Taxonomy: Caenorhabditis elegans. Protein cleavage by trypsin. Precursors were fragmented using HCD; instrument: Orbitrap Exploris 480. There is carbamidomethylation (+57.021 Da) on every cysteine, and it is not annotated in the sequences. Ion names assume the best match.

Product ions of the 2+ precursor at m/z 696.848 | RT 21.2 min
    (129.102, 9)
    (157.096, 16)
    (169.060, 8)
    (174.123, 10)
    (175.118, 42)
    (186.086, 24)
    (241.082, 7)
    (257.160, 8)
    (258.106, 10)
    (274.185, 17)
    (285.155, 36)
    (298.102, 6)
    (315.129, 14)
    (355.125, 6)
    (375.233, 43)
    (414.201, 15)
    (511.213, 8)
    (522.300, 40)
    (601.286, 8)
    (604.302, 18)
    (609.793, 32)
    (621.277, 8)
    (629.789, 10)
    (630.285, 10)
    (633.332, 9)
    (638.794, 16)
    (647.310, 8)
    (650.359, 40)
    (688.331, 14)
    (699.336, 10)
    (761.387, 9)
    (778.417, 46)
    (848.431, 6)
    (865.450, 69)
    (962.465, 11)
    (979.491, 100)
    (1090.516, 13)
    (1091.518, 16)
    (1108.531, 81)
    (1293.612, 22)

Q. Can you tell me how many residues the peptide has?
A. Length: 12 residues.

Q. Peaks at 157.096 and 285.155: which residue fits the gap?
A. Here the gap is 128.059, a match for glutamine (Q) with its residue mass of 128.059.

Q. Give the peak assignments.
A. 175.118 y1 +R, 274.185 y2 +V, 375.233 y3 +T, 522.300 y4 +F, 650.359 y5 +Q, 778.417 y6 +Q, 865.450 y7 +S, 979.491 y8 +N, 1108.531 y9 +E, 1293.612 y11 +GQ, 647.310 y11(2+), 157.096 b2 +VG, 285.155 b3 +Q, 633.332 y5-NH3, 761.387 y6-NH3, 962.465 y8-NH3, 1090.516 y9-H2O, 609.793 y10-H2O(2+), 638.794 y11-NH3(2+), 511.213 b5-NH3, 129.102 a2, 257.160 a3, 688.331 p-NH3(2+), 186.086 internal GQ, 258.106 internal QE, 315.129 internal GQE, 1091.518 y9-H2O M+1

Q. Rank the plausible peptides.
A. VGQENSQQFTVR [very high, 99%]